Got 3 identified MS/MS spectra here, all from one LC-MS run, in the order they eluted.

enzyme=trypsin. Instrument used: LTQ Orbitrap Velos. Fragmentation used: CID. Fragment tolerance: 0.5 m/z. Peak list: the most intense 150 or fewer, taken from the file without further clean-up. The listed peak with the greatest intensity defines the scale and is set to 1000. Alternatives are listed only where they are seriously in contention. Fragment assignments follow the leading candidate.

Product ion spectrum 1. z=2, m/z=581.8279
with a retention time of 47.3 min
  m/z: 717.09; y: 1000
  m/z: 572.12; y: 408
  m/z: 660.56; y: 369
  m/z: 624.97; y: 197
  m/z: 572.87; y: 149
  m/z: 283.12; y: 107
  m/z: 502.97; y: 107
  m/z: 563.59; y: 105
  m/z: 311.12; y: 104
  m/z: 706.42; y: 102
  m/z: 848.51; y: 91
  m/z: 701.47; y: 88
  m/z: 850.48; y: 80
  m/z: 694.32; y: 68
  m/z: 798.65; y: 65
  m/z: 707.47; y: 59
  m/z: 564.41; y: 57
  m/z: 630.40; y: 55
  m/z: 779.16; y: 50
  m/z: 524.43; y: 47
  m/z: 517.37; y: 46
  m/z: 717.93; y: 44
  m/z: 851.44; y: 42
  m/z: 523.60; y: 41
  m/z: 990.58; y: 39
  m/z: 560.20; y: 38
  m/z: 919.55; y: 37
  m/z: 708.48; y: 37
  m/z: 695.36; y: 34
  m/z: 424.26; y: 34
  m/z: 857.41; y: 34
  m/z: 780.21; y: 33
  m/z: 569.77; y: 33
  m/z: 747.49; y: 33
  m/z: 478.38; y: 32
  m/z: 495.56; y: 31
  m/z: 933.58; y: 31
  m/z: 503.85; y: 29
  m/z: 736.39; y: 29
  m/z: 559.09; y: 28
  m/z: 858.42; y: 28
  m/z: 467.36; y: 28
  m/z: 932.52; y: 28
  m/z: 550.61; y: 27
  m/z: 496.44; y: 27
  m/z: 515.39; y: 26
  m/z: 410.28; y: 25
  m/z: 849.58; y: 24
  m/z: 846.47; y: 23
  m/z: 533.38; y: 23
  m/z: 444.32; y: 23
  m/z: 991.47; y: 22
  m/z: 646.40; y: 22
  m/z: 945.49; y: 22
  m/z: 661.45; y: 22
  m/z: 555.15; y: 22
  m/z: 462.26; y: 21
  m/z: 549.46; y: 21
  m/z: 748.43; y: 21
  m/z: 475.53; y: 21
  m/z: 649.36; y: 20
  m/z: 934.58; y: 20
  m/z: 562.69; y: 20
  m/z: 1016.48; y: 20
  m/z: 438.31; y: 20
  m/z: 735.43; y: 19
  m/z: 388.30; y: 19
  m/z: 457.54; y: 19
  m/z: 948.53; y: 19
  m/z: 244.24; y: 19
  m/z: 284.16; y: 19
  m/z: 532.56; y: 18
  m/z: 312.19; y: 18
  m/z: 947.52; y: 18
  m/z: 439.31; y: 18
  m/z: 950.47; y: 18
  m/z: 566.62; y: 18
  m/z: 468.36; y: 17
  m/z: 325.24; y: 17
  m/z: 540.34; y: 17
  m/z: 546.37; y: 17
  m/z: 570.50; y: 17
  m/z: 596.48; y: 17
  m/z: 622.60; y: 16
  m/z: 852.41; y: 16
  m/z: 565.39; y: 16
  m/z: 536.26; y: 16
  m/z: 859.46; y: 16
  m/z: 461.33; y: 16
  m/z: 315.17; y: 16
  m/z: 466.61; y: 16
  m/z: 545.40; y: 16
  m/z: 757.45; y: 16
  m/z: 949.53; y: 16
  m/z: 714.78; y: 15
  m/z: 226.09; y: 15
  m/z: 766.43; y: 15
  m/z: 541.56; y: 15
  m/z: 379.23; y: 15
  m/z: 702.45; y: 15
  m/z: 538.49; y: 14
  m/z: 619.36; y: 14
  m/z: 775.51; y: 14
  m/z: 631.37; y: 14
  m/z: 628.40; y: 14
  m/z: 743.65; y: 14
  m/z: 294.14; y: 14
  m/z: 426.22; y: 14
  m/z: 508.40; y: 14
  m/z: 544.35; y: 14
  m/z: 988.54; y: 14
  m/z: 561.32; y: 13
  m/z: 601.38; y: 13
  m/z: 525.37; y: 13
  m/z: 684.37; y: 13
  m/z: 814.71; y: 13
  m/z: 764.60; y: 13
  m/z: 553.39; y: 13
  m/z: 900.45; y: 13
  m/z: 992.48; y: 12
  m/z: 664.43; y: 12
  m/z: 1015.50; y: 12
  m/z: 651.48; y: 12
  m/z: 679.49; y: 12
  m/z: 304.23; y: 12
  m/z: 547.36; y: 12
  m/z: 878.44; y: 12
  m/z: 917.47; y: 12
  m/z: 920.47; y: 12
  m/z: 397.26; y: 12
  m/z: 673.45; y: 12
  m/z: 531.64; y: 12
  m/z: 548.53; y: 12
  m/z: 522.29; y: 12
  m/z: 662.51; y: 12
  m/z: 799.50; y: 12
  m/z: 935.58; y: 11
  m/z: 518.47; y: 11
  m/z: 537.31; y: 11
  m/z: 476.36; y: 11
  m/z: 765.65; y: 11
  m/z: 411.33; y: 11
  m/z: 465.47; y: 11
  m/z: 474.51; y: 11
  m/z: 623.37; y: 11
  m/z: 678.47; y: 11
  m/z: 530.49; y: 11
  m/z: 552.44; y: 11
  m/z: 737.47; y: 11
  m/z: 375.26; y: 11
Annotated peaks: 444.32 b5-H2O; 462.26 b5; 517.37 y5; 518.47 y5 iso1; 533.38 b6; 630.40 y6; 631.37 y6 iso1; 646.40 b7; 701.47 y7; 702.45 y7 iso1; 846.47 b9; 848.51 y8; 849.58 y8 iso1; 919.55 y9; 920.47 y9 iso1; 945.49 b10; 990.58 y10; 991.47 y10 iso1
Match: ATAAFALEAVAK, strong, 90%
Measured neutral mass: 1161.641 Da
Order not shown by the fragments: A1-T2, E8-A9, A11-K12

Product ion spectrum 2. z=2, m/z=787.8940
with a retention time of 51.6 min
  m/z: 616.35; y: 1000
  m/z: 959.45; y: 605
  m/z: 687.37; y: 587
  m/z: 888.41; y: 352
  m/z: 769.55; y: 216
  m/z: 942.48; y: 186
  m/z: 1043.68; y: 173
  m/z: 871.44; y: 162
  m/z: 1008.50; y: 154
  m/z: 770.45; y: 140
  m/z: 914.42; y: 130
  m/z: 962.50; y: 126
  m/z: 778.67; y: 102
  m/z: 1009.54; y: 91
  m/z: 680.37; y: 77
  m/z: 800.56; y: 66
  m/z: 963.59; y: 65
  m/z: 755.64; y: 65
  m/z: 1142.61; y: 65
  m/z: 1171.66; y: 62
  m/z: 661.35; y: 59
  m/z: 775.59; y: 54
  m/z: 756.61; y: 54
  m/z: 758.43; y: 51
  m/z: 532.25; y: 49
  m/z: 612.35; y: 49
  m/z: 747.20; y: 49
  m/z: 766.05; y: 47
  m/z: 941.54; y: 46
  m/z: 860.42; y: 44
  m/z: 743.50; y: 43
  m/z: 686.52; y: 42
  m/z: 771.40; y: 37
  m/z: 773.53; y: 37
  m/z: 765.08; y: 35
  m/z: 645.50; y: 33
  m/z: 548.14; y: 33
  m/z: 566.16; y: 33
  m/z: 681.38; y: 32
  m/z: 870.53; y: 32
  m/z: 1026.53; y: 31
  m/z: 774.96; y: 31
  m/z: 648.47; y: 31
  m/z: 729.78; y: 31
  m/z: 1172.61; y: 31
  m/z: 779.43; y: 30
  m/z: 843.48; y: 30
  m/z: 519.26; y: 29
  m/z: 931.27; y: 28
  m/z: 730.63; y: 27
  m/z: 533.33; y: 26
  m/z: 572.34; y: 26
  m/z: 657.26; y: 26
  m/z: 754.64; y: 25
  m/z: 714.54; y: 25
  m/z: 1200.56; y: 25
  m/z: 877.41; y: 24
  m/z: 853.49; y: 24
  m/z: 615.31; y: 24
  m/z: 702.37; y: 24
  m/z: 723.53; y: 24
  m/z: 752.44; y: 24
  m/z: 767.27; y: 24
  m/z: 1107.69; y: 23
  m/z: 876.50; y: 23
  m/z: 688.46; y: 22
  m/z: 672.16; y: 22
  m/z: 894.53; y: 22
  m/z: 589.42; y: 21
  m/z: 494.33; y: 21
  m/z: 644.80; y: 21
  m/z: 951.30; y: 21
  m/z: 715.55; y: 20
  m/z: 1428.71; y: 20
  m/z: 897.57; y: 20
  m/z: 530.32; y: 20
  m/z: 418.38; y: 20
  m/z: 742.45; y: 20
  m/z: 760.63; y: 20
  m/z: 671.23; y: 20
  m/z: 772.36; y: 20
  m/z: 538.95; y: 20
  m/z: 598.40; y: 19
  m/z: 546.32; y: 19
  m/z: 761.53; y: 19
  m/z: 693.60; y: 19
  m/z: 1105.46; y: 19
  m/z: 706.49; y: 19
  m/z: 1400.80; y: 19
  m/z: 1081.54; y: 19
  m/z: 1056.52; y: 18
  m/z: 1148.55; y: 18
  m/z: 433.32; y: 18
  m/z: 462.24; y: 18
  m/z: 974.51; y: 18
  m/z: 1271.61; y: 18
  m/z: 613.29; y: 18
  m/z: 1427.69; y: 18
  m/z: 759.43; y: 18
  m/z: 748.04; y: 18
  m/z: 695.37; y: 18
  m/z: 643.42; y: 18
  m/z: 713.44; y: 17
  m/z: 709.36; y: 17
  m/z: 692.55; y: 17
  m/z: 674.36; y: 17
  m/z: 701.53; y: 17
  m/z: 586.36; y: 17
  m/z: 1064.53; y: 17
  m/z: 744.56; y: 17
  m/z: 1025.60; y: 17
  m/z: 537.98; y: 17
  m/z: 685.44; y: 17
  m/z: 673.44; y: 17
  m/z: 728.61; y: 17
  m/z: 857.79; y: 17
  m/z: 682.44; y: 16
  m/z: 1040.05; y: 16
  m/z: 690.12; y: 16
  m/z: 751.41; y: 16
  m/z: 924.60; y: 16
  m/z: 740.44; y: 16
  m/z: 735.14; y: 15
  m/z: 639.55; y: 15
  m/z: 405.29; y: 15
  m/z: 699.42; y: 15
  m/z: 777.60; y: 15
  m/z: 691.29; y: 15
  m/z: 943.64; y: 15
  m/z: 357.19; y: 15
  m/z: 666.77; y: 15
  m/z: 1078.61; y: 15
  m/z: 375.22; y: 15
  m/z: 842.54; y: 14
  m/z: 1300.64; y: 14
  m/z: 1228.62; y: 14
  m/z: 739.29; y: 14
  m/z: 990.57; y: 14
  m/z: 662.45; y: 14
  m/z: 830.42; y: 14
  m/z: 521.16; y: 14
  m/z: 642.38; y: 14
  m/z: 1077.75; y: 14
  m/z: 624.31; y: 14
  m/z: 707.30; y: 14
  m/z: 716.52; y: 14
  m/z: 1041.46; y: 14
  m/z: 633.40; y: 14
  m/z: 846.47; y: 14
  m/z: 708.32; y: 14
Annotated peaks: 519.26 y5; 532.25 b5; 616.35 y6; 661.35 b6; 662.45 b6 iso1; 687.37 y7; 688.46 y7 iso1; 758.43 b7-NH3; 759.43 b7-NH3 iso1; 775.59 b7; 778.67 p-H2O++; 800.56 y8; 870.53 b8-H2O; 871.44 b8-NH3; 888.41 b8; 914.42 y9; 941.54 b9-H2O; 942.48 b9-NH3; 943.64 b9-NH3 iso1; 959.45 b9; 1026.53 y10-NH3; 1043.68 y10; 1142.61 y11; 1200.56 b12
Match: ADVFVENIAPGSAER, very strong, 99%
Measured neutral mass: 1573.773 Da
Order not shown by the fragments: A1-F4, G11-S12, A13-R15

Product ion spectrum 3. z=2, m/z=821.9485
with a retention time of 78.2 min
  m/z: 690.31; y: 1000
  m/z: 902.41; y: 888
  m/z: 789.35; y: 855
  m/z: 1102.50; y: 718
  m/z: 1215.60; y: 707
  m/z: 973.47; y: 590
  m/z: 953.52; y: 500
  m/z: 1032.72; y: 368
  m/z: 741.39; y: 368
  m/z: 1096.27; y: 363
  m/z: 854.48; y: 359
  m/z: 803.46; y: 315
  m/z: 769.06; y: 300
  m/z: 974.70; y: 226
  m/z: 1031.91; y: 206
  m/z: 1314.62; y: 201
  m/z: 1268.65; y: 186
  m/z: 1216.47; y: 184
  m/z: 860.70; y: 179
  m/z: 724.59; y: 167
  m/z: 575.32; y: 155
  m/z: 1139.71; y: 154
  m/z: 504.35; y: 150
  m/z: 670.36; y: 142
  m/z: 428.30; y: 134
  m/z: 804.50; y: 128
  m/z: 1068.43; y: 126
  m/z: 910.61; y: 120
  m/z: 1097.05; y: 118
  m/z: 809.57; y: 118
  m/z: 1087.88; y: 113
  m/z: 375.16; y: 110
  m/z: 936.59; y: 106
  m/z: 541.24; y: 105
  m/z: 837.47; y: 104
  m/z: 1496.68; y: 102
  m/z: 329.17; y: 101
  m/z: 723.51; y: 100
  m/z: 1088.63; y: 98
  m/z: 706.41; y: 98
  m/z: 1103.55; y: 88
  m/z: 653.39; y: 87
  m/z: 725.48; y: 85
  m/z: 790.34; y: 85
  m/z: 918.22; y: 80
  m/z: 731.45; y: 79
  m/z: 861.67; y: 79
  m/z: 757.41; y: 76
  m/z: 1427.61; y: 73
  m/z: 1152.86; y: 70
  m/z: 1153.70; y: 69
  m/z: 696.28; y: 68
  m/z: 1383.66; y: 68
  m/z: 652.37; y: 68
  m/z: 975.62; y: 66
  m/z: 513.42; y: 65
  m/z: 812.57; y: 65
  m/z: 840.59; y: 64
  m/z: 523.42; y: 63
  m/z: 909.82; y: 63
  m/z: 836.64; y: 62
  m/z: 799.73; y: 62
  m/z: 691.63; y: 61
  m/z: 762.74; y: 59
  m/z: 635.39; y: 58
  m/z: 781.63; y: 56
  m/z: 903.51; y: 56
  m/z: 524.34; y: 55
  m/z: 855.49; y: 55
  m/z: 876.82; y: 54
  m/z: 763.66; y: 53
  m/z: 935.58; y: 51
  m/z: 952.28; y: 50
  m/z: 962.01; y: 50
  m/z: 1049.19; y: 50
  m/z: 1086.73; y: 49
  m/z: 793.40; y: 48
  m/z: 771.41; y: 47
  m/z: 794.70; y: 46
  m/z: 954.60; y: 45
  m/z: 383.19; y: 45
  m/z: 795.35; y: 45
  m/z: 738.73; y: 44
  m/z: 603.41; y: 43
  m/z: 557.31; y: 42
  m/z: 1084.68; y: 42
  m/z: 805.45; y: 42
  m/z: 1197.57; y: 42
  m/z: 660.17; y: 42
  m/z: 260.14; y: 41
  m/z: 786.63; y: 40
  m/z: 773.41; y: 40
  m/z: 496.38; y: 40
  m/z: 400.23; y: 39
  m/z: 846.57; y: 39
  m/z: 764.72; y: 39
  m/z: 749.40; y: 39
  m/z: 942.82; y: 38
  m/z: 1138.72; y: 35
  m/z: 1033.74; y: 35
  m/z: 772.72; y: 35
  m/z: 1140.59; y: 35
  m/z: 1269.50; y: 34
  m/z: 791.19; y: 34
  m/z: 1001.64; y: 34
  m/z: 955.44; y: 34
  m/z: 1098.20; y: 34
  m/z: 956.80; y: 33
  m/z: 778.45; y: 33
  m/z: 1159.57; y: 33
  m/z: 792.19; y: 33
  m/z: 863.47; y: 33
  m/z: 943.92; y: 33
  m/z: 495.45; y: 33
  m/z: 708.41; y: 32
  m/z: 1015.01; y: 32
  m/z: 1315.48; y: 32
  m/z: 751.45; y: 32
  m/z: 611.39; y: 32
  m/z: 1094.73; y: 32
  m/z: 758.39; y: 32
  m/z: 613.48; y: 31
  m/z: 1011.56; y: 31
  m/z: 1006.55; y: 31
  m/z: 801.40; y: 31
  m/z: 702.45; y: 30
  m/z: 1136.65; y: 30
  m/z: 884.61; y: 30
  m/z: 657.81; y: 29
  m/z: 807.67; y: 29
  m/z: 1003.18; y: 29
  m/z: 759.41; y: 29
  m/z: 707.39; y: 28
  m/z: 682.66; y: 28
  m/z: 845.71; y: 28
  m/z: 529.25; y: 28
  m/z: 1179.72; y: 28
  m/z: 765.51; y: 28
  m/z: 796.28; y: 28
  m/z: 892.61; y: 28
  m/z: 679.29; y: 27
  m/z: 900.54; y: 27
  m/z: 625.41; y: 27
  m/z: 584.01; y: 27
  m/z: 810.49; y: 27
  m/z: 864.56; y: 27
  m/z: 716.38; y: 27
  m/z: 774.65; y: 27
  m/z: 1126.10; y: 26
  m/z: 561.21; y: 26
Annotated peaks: 260.14 y2; 329.17 b3; 375.16 y3; 400.23 a4; 428.30 b4; 504.35 y4; 513.42 a5; 541.24 b5; 557.31 y5-H2O; 575.32 y5; 652.37 b6-H2O; 653.39 b6-NH3; 670.36 b6; 690.31 y6; 741.39 b7; 789.35 y7; 790.34 y7 iso1; 837.47 b8-NH3; 854.48 b8; 855.49 b8 iso1; 902.41 y8; 903.51 y8 iso1; 935.58 b9-H2O; 936.59 b9-NH3; 953.52 b9; 954.60 b9 iso1; 973.47 y9; 1068.43 b10; 1102.50 y10; 1103.55 y10 iso1; 1139.71 b11; 1140.59 b11 iso1; 1197.57 y11-H2O; 1215.60 y11; 1216.47 y11 iso1; 1268.65 b12; 1269.50 b12 iso1; 1314.62 y12; 1315.48 y12 iso1; 1383.66 b13; 1496.68 b14
Match: TNLVLEAIVDAEDLK, very strong, 99%
Measured neutral mass: 1641.882 Da
Order not shown by the fragments: T1-L3